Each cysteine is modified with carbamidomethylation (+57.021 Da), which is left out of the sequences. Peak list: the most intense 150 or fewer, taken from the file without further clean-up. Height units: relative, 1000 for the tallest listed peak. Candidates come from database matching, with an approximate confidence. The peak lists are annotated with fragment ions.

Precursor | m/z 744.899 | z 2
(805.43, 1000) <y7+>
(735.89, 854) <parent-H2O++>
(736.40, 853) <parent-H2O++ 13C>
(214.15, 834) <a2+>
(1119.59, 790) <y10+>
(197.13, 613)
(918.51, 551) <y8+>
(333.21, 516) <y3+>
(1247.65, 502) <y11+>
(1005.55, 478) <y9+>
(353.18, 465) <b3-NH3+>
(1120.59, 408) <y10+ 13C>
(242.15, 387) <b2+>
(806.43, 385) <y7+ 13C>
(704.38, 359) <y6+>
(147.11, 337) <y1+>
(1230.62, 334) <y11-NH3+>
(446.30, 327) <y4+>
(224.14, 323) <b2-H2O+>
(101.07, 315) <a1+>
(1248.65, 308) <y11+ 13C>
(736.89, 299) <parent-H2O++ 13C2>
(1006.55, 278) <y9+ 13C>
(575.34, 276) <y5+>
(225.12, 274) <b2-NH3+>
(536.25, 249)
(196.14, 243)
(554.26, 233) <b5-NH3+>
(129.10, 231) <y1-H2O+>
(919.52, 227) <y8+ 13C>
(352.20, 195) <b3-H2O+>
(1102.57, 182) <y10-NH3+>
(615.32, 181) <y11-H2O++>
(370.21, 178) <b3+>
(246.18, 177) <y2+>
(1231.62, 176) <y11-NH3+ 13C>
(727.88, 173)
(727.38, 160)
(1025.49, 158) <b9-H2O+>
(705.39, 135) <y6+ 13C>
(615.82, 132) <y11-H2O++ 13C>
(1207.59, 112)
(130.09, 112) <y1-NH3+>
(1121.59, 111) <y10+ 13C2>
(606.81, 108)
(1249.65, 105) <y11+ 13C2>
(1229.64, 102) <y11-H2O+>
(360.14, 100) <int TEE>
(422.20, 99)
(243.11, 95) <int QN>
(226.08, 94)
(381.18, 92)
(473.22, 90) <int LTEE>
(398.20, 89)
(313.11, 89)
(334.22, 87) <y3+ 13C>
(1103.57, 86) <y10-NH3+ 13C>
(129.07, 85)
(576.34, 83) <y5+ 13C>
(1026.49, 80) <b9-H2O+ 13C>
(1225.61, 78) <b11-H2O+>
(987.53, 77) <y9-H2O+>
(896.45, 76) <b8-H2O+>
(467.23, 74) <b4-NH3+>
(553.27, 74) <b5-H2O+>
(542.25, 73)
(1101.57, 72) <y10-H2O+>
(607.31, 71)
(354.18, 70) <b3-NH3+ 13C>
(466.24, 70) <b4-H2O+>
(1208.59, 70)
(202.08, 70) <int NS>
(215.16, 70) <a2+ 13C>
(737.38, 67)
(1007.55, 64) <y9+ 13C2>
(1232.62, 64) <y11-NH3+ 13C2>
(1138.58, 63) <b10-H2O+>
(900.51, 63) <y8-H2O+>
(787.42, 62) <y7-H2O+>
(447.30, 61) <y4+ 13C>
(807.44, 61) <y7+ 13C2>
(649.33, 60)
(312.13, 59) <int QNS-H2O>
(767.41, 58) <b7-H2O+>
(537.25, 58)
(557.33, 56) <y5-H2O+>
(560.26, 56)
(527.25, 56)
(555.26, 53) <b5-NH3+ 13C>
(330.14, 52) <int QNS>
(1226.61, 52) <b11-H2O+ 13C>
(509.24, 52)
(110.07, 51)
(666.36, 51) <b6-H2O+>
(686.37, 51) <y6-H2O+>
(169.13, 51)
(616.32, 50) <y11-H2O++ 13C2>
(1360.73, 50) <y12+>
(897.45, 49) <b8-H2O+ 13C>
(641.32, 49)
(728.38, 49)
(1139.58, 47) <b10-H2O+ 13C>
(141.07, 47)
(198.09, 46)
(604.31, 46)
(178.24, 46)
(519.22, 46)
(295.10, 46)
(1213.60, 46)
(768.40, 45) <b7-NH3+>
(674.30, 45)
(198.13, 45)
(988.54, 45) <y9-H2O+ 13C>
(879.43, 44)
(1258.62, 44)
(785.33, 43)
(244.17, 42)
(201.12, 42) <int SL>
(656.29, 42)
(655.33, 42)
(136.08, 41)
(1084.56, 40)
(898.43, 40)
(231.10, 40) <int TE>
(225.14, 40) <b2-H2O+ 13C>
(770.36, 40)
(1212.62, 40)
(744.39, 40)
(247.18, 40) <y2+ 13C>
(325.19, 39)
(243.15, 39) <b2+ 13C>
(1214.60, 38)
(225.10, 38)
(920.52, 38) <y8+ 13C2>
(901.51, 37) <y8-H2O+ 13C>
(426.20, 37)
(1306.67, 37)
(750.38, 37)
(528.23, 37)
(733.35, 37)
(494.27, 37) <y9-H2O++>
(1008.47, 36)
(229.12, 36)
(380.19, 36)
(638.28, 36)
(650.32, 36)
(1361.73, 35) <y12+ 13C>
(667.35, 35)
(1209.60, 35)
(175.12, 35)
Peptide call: QLQNSLTEELSVK (99%)
Chemical formula: C63H109N17O24 | Matched intensity: 79% | Bond coverage: 12 of 12 | Residues the ladder does not order: none

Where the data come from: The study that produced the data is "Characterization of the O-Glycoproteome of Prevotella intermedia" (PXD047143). In terms of species, the sample is from Prevotella intermedia ATCC 25611 = DSM 20706. Sample details: strain: ATCC 25611. Proteolysis was carried out with trypsin. Spectrometer: Orbitrap Fusion Lumos.